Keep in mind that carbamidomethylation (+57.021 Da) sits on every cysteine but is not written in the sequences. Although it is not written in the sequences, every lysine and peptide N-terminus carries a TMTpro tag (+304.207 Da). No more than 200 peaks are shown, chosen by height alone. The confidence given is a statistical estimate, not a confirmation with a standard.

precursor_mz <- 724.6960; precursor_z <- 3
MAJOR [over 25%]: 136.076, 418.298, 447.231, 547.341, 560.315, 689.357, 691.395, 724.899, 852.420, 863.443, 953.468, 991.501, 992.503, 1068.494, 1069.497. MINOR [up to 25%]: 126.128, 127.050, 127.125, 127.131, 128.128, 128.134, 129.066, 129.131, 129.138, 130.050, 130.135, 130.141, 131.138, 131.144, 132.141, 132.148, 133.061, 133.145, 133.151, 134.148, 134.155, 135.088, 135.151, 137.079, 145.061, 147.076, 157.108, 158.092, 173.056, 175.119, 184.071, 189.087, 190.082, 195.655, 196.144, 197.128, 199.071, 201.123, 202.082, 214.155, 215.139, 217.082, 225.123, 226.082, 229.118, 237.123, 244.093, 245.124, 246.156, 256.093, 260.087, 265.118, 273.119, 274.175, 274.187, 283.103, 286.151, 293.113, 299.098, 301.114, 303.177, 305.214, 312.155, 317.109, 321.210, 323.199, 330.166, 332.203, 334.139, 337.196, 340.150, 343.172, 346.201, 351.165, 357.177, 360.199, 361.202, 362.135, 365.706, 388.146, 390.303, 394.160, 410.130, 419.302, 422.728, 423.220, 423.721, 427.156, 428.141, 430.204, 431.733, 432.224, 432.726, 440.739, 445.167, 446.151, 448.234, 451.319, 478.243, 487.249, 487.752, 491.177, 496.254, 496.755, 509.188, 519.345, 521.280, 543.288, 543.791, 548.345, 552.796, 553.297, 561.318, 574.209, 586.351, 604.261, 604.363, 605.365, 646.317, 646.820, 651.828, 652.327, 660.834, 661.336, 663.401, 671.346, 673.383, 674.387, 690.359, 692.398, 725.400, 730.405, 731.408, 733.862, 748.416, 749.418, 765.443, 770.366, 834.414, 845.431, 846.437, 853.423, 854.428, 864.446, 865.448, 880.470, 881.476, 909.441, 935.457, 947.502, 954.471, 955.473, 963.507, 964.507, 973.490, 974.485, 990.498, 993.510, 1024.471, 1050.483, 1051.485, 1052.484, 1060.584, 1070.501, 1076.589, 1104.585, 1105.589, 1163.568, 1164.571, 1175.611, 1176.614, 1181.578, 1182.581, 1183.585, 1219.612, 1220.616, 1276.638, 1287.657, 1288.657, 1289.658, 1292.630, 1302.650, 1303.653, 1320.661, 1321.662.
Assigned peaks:
y1 175.119
y2 246.156
y3 303.177
y4 360.199
y5 447.231
y6 560.315
y7 689.357
y8 852.420
y9 953.468
y10 1068.494
y11 1181.578
b1 418.298
b2 547.341
b3 604.363
b4 691.395
b5 748.416
b6 863.443
b7 991.501
b8 1104.585
b9 1219.612
b10 1320.661
y1-18 157.108
y1-17 158.092
y3-17 286.151
y4-17 343.172
y5-17 430.204
y6-17 543.288
y7-18 671.346
y8-18 834.414
y9-18 935.457
y10-18 1050.483
y11-18 1163.568
y12-18^2+ 646.317
b3-18 586.351
b4-18 673.383
b5-18 730.405
b6-18 845.431
b7-18 973.490
b10-18 1302.650
a1 390.303
a2 519.345
a4 663.401
a7 963.507
a8 1076.589
int(GS-18) 127.050
int(GA) 129.066
int(GS) 145.061
int(GD) 173.056
int(GSG-18) 184.071
int(DT-28) 189.087
int(DT-18) 199.071
int(LS) 201.123
int(GSG) 202.082
int(DT) 217.082
int(ID) 229.118
int(TY-28) 237.123
int(DQ) 244.093
int(SGD) 260.087
int(TY) 265.118
int(SGGA) 273.119
int(YE) 293.113
int(GDQ) 301.114
int(IDT-18) 312.155
int(GSGD) 317.109
int(IDT) 330.166
int(DQI) 357.177
int(SGDQ) 388.146
int(TYE) 394.160
int(DTYE) 509.188
imm(Y) 136.076
tag ion 305.214
reporter ion 126.128
reporter ion 127.125
reporter ion 127.131
reporter ion 128.128
reporter ion 128.134
reporter ion 129.131
reporter ion 129.138
reporter ion 130.135
reporter ion 130.141
reporter ion 131.138
reporter ion 131.144
reporter ion 132.141
reporter ion 132.148
reporter ion 133.145
reporter ion 133.151
reporter ion 134.148
reporter ion 134.155
reporter ion 135.151
imm(Y) isotope 137.079
y4 isotope 361.202
b1 isotope 419.302
y5 isotope 448.234
b2 isotope 548.345
y6 isotope 561.318
b3 isotope 605.365
y12-18^2+ isotope 646.820
b4-18 isotope 674.387
y7 isotope 690.359
b4 isotope 692.398
b5-18 isotope 731.408
b5 isotope 749.418
b6-18 isotope 846.437
y8 isotope 853.423
y8 2nd isotope 854.428
b6 isotope 864.446
b6 2nd isotope 865.448
y9 isotope 954.471
y9 2nd isotope 955.473
a7 isotope 964.507
b7 isotope 992.503
b7 2nd isotope 993.510
y10-18 isotope 1051.485
y10-18 2nd isotope 1052.484
y10 isotope 1069.497
y10 2nd isotope 1070.501
b8 isotope 1105.589
y11-18 isotope 1164.571
y11 isotope 1182.581
y11 2nd isotope 1183.585
b9 isotope 1220.616
b10-18 isotope 1303.653
b10 isotope 1321.662
First choice: IEGSGDQIDTYELSGGAR
How sure: 99%
Also possible: nothing close
Formula: C85[13C]7H147N23[15N]2O35
Mass error: -0.2 ppm
Matched intensity: 79%
Bond coverage: 17 of 17
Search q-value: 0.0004
Precursor neutral mass: 2171.066 Da
Order not fixed by the main ion series: none

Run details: Derived from Mus musculus. Experimental condition: extract: streptavidin-enriched biotinylated proteins; fraction: fraction 1. For digestion, trypsin was used. Peptides were fragmented with HCD.